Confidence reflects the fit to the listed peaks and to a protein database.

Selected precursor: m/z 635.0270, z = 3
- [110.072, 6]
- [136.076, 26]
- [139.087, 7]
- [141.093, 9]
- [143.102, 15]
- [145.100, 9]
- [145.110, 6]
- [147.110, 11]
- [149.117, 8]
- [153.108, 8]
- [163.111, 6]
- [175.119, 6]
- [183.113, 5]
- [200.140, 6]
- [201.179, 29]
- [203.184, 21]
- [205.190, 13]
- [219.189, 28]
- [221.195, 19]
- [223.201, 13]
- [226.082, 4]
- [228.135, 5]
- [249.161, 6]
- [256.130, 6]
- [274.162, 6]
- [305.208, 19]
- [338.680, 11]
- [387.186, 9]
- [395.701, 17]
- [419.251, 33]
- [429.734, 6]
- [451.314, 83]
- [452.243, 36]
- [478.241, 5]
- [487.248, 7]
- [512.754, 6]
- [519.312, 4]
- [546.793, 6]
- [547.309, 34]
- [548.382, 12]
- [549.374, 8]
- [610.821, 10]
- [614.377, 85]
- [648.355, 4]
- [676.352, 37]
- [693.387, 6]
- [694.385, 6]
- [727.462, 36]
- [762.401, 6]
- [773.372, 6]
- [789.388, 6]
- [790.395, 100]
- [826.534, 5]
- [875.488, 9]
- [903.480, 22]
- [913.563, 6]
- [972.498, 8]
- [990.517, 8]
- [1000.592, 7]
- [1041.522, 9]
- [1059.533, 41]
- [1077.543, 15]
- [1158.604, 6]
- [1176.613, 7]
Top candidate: [+304.2054]-NQENISSVLYK[+304.2054] (prob. 35%); else [+304.2054]-NQENLSSVLYK[+304.2054] (prob. 30%); else [+304.2054]-NQENISSVIYK[+304.2054] (prob. 30%)
These differ only by I and L, which have the same mass.
Neutral mass: 1902.059 Da
Identified fragments (best match):
mz,ion
136.08,immonium Y
200.14,int NI-CO
228.14,int NI
419.25,b1
451.31,y1
519.31,a2
547.31,b2
614.38,y2
648.36,a3
676.35,b3
727.46,y3
762.40,a4
773.37,b4-NH3
790.40,b4
826.53,y4
875.49,a5
903.48,b5
913.56,y5
972.50,b6-H2O
990.52,b6
1000.59,y6
1059.53,b7-H2O
1077.54,b7
1158.60,b8-H2O
1176.61,b8

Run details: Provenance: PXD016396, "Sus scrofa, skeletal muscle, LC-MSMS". Sample organism: Sus scrofa domesticus. Proteolysis was carried out with trypsin. Recorded with HCD fragmentation (instrument: Orbitrap Fusion).